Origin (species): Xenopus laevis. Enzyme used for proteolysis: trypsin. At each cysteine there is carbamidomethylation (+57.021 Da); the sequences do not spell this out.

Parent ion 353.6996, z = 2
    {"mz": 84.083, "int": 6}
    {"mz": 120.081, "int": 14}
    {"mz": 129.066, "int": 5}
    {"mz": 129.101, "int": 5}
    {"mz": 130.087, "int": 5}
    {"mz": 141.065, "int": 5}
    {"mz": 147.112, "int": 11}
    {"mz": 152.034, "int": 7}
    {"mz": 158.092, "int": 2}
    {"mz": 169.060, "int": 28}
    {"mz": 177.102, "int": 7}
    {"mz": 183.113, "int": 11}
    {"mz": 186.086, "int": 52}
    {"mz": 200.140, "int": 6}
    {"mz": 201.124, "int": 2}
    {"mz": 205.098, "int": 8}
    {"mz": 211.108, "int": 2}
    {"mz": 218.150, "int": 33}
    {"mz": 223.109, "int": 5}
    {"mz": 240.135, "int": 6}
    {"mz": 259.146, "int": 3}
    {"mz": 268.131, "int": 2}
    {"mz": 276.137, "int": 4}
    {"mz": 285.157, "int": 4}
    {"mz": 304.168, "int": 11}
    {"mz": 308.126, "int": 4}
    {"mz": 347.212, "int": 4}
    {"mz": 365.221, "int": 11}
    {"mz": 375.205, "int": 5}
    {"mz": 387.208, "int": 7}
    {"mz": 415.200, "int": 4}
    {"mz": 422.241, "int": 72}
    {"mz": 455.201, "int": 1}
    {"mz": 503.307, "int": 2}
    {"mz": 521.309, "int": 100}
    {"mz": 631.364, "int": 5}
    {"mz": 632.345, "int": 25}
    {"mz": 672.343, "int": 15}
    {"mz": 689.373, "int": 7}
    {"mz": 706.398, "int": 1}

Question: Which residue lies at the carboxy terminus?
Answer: Lysine, K.

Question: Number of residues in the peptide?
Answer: Its length is 7 residues.

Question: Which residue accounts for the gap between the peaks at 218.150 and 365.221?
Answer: Gap: 147.071 | Match: phenylalanine (F) | Residue mass: 147.068

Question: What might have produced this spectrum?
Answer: GQVGFAK 99%

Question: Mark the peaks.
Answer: 84.083: K-NH3 immonium; 120.081: F immonium; 129.101: y1-H2O; 130.087: y1-NH3; 147.112: y1; 158.092: a2; 169.060: b2-NH3; 177.102: internal GF-CO; 186.086: b2; 200.140: y2-H2O; 201.124: y2-NH3; 205.098: internal GF; 218.150: y2; 268.131: b3-NH3; 276.137: internal GFA; 285.157: b3; 304.168: internal VGF; 347.212: y3-H2O; 365.221: y3; 375.205: internal VGFA; 422.241: y4; 521.309: y5; 632.345: y6-NH3; 706.398: parent

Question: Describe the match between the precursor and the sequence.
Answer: The expected m/z is 353.6978, making the error +5.2 ppm.